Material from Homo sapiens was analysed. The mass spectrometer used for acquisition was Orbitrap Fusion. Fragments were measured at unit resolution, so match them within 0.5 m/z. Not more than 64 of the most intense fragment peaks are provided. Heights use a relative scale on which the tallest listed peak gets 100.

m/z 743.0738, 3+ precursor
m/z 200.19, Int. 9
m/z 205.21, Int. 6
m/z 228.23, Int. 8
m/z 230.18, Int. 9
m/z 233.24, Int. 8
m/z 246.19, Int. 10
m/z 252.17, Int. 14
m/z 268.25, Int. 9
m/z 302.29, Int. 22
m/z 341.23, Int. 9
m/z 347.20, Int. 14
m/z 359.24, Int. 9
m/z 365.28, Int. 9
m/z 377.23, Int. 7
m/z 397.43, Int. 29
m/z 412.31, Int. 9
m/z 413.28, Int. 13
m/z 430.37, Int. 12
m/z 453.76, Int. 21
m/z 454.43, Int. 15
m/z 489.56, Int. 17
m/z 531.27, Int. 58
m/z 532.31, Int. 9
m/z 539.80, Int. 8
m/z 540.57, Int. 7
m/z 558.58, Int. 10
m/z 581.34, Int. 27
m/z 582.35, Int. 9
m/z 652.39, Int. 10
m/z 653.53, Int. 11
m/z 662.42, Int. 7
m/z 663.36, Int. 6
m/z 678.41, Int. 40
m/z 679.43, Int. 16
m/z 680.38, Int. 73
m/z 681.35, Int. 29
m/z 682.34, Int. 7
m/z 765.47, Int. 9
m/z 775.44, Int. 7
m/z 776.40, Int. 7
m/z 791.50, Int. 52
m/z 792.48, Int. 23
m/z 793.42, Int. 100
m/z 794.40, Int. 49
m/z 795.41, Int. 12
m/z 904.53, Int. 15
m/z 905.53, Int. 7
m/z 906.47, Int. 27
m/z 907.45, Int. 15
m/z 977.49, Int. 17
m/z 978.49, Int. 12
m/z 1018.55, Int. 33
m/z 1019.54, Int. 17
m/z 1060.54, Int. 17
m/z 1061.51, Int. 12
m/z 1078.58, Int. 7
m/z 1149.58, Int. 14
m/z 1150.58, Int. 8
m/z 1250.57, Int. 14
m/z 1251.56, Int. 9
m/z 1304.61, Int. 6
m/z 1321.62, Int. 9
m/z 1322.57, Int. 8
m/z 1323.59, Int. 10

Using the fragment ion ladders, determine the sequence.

Since the precursor at m/z 743.0738 has charge 3+, its neutral mass is 2226.200 Da.

y ladder, starting at 19.018 for water plus a proton, read from the C-terminus:
y2 302.29: +283.27 = a gap that could be P + W
y3 430.37: +128.08 = K/Q
y4 531.27: +100.90 = T
y5 678.41: +147.14 = F
y6 791.50: +113.09 = L/I
y7 904.53: +113.03 = L/I
y8 1018.55: +114.02 = N
y9 1149.58: +131.03 = M
y10 1250.57: +100.99 = T
y11 1321.62: +71.05 = A
What is left from the last y ion to MH+: 905.59 = a stretch of undetermined residues

b ions read from the N-terminal end; the starting point is a proton (1.007):
b2 252.17: +251.16 = a gap that could be H + N
b3 365.28: +113.11 = L/I
b5 581.34: +216.06 = a gap that could be D + T, or E + S
b6 680.38: +99.04 = V
b7 793.42: +113.04 = L/I
b8 906.47: +113.05 = L/I
b9 977.49: +71.02 = A
b10 1078.58: +101.09 = T
b12 1323.59: +245.01 = a gap that could be M + N

The steps fix (251.16 Da)L(216.06 Da)VLLATMNLLFT(K/Q)(283.27 Da), where a mass stands for residues that they leave open. Leu and Ile weigh the same, so both are written L.

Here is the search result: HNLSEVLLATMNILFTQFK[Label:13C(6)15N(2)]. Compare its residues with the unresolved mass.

251.16 = HN (calculated 251.102)
216.06 = SE (calculated 216.075)
283.27 = FK[Label:13C(6)15N(2)] (calculated 283.178)
Peptide mass: 2226.196 Da (calculated).

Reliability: 0.99
Labelled peaks: y2 (302.29); y3 (430.37); y4 (531.27); y5 (678.41); y6 (791.50); y7 (904.53); y8 (1018.55); y9 (1149.58); y10 (1250.57); y11 (1321.62); b2 (252.17); b3 (365.28); b5 (581.34); b6 (680.38); b7 (793.42); b7++ (397.43); b8 (906.47); b8++ (453.76); b9 (977.49); b9++ (489.56); b10 (1078.58); b10++ (539.80); b12 (1323.59); y3-H2O (412.31); y3-NH3 (413.28); y11-NH3 (1304.61); b3-H2O (347.20); b7-NH3 (776.40); b10-H2O (1060.54); b12-H2O++ (653.53); y11-H2O++ or a6 (652.39); a7 or y13-H2O++ (765.47); y4 isotope (532.31); b5 isotope (582.35); y5 isotope (679.43); b6 isotope (681.35); y6 isotope (792.48); b7 isotope (794.40); y7 isotope (905.53); b8 isotope (907.45); b9 isotope (978.49); y8 isotope (1019.54); b10-H2O isotope (1061.51); y9 isotope (1150.58); y10 isotope (1251.56); y11 isotope (1322.57)